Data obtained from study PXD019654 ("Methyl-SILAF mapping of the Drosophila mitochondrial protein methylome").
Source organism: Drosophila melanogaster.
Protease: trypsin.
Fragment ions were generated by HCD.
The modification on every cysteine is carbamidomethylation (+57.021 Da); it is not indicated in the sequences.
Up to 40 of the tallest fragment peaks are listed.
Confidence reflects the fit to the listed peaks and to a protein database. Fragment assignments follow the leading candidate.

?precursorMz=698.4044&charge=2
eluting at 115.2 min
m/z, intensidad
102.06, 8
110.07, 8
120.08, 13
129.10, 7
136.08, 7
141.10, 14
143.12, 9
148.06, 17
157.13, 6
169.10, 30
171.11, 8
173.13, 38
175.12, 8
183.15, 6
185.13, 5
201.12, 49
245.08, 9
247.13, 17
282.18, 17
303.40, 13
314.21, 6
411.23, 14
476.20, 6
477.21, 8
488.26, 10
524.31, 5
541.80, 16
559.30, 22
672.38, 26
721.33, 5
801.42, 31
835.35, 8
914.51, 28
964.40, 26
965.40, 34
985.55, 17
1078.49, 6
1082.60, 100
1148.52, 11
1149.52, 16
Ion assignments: 175.12 is y1 +R; 488.26 is y4 +NAQ; 559.30 is y5 +A; 672.38 is y6 +L; 801.42 is y7 +E; 914.51 is y8 +L; 985.55 is y9 +A; 1082.60 is y10 +P; 541.80 is y10++; 201.12 is b2 +SI; 314.21 is b3 +I; 173.13 is a2; 141.10 is int. PA-CO; 157.13 is int. AL-CO; 169.10 is int. PA; 185.13 is int. AL; 282.18 is int. IPA; 411.23 is int. PALE; 524.31 is int. PALEL; 102.06 is immonium E
Ranked matches:
  SIIPALELANAQR (confidence 99%)
Mods: none | Monoisotopic mass: 1394.7882 Da | Precursor mass error: +4.4 ppm | Share of listed intensity explained: 66% | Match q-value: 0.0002 | Taxon: Drosophila melanogaster | Termini: one end was not made by the enzyme | Order not fixed by the main ion series: S1-I2, N10-Q12